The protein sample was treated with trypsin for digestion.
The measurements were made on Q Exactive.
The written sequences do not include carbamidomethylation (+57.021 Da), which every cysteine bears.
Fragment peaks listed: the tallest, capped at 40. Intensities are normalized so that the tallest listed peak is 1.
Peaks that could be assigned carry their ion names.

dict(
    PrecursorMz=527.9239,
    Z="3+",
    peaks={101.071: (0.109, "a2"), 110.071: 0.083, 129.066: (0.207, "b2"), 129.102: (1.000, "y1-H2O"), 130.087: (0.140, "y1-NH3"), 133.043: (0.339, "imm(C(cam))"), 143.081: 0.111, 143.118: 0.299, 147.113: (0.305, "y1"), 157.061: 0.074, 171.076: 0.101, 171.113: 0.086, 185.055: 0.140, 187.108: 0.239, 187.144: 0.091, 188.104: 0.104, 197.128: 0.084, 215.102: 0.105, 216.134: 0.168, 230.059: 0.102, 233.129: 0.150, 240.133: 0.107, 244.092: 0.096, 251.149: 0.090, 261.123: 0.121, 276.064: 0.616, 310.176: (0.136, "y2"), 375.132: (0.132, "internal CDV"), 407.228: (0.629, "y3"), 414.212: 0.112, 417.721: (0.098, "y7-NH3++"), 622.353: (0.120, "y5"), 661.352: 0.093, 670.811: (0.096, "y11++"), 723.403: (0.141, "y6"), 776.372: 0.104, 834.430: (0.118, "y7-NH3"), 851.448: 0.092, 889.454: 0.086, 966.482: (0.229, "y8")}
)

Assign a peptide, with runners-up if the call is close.
AGICDVDQTSKPYK
Conf.: 99%
Also possible: none

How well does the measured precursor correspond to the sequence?
The mass error is -0.4 ppm, as the calculated m/z is 527.9241.

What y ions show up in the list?
y1, y2, y3, y5, y6, y8 and y11.